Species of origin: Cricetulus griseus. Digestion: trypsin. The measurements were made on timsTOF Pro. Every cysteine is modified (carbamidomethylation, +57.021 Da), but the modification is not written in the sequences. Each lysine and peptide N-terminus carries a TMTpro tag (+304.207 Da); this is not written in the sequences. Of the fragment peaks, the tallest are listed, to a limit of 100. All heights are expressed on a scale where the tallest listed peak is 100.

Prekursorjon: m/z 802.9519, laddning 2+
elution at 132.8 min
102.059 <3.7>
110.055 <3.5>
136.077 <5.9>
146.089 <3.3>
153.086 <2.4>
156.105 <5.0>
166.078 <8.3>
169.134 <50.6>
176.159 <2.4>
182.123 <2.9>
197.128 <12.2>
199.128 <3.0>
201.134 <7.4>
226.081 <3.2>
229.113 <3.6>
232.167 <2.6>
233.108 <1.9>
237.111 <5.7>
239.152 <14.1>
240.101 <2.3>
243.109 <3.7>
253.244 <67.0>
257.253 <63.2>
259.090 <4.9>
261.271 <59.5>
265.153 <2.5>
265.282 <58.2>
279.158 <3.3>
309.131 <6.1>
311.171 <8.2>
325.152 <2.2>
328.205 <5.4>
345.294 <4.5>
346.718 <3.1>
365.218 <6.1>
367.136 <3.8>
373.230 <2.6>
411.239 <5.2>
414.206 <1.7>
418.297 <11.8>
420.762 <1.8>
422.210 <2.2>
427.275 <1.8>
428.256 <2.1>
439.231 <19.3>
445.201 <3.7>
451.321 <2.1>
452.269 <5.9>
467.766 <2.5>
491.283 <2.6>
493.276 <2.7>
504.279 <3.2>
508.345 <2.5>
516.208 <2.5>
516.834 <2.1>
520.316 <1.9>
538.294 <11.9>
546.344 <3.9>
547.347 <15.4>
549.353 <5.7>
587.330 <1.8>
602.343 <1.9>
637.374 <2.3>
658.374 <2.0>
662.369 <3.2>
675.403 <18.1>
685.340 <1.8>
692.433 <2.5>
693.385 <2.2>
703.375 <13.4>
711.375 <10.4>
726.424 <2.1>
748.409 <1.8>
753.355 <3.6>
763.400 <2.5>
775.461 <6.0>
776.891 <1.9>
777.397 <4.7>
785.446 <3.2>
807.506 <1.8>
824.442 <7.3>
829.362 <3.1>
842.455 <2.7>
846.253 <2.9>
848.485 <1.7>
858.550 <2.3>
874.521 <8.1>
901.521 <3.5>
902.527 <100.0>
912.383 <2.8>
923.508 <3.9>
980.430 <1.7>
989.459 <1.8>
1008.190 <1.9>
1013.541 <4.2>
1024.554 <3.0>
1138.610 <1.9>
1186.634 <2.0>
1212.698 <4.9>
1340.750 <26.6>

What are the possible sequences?
LEQQVPVNQVF (95%)

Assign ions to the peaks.
b5 at 902.53, b9 at 1340.75, int(PVNQ) at 439.23, b3 at 675.40, b2 at 547.35, y6 at 703.38, b1 at 418.30, int(PVN) at 311.17, b8 at 1212.70, b4-H2O at 785.45, y2 at 265.15, b3-NH3 at 658.37

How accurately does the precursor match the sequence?
The m/z calculates to 802.9520, so the error is -0.1 ppm.

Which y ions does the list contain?
y2 and y6.

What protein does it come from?
Large ribosomal subunit protein uL3 (Rpl3, A0A8C2MUL9), residues 202 to 212.